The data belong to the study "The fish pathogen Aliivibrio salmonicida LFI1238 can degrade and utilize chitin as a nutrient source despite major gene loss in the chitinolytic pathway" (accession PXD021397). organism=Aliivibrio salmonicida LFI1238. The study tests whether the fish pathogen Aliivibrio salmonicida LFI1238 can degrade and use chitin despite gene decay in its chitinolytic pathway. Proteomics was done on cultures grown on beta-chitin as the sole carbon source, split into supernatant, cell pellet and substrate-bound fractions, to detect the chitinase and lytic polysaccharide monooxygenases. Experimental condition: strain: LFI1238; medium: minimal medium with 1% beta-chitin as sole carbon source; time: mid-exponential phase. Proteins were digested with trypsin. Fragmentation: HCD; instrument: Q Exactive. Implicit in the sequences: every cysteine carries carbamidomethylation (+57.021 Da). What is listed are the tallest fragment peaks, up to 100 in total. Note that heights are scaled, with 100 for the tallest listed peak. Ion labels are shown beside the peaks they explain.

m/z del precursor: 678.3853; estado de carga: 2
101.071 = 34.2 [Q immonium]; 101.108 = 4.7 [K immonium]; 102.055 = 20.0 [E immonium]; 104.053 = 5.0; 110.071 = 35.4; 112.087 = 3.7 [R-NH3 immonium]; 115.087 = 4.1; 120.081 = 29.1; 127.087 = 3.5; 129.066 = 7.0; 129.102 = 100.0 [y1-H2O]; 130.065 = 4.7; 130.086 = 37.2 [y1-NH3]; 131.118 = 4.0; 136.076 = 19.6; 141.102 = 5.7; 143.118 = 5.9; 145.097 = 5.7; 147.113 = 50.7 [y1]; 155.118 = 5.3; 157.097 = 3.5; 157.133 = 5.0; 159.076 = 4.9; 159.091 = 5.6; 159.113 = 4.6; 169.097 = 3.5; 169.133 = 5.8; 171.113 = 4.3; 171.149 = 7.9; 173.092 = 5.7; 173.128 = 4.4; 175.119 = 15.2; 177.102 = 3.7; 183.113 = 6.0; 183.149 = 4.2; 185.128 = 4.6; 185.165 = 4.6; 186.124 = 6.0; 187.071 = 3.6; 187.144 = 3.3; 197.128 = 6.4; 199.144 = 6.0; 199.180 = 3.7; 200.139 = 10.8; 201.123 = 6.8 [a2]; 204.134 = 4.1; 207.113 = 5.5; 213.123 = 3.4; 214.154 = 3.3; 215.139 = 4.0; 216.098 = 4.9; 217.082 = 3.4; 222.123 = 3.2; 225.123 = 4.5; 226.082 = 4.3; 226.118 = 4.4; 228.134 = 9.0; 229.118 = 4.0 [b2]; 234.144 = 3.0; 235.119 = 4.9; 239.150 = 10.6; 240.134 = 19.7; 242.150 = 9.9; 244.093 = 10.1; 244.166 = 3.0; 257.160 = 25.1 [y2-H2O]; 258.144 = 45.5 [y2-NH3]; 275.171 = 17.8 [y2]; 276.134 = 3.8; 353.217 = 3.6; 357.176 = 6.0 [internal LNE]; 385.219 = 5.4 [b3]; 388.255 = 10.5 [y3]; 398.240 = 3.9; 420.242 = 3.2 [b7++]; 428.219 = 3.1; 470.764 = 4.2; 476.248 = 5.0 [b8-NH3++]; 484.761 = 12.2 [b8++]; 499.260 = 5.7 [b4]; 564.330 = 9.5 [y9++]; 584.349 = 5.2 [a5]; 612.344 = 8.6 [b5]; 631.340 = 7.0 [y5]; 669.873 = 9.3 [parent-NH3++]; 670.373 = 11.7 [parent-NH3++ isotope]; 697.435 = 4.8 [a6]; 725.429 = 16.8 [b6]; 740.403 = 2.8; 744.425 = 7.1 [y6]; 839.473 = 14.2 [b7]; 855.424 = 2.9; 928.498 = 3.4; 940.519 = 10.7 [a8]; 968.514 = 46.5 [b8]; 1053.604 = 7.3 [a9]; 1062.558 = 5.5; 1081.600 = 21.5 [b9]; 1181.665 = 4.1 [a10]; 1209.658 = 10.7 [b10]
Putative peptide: IDRNILNELQK - 99%
Modified residues: none
Formula: C58H102N18O19
Precursor mass error: -0.6 ppm
Share of listed intensity explained: 59%
Bond coverage: 9 of 10
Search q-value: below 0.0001
Protein: Leucine-responsive regulatory protein (lrp, B6ENN1)
Taxon: Aliivibrio salmonicida